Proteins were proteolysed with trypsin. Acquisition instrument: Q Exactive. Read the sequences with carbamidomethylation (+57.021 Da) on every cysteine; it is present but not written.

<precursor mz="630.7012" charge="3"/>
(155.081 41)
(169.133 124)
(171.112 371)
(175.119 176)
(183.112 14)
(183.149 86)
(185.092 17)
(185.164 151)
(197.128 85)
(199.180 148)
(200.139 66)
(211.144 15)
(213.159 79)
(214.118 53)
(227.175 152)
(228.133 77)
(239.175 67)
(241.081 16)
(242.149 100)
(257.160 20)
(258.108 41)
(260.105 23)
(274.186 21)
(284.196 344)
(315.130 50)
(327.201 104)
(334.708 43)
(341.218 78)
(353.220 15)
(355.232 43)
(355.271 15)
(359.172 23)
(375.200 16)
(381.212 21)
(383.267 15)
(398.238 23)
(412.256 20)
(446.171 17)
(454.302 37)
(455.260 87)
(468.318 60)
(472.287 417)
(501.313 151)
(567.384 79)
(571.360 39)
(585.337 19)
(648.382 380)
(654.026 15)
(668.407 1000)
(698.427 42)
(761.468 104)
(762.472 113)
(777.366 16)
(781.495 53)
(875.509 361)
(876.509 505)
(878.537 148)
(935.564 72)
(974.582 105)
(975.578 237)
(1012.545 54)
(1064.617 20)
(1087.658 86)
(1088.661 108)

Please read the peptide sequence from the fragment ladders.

The precursor appears at m/z 630.7012 with charge 3+; its neutral mass is 1889.082 Da.

y series | from C-terminus | start H2O + H+ (19.018):
y1 175.119: +156.101 = R
y? 472.287: +297.168 = a gap of unknown composition
y? 571.360: +99.073 = V
y? 668.407: +97.047 = P
y? 781.495: +113.088 = L/I
y? 878.537: +97.042 = P
y? 935.564: +57.027 = G
y? 1064.617: +129.053 = E
Subtracting the last y ion from MH+: 825.47 = a gap of unknown composition

Reading the b ions from the N-terminus, with a proton (1.007) as the start:
b2 227.175: +226.168 = tentatively L/I + L/I
b4 468.318: +241.143 = a gap that may be L/I + Q (this step gives no order)
b5 567.384: +99.066 = V
b6 698.427: +131.043 = M
b? 1012.545: +314.118 = a gap that may be Q + W (this step gives no order)

Across the two ladders, b 698.427 to the complement of y 1064.617: 128.05 = Q

Putting the steps together: {226.168}{241.143}VMQEGPLPV{297.168}R. This is not a full sequence. Each L may be isoleucine.

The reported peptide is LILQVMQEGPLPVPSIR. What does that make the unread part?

Gap 226.168 -> LI (226.168)
Gap 241.143 -> LQ (241.143)
Gap 297.168 -> PSI (297.169)
Calculated mass 1889.081 Da; observed 1889.082 Da.

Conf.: 0.99
Fragment ions: 175.12 y1, 199.18 a2, 227.18 b2, 228.13 y4-NH3(2+), 315.13 internal QEG, 334.71 y6(2+), 341.22 internal LQV, 355.23 internal ILQ, 359.17 internal QVM, 381.21 internal PVPS, 446.17 internal MQEG, 454.30 internal ILQV, 455.26 y4-NH3, 468.32 b4, 472.29 y4, 567.38 b5, 571.36 y5, 668.41 y6, 698.43 b6, 781.50 y7, 878.54 y8, 935.56 y9, 1012.55 b9, 1064.62 y10
Further peaks fit a co-eluting peptide: AVLVNIFGGIVR, charge 2, m/z 629.39; its peaks: 171.11 b2, 274.19 y2, 284.20 b3, 383.27 b4, 501.31 y5, 648.38 y6, 761.47 y7, 875.51 y8, 974.58 y9, 1087.66 y10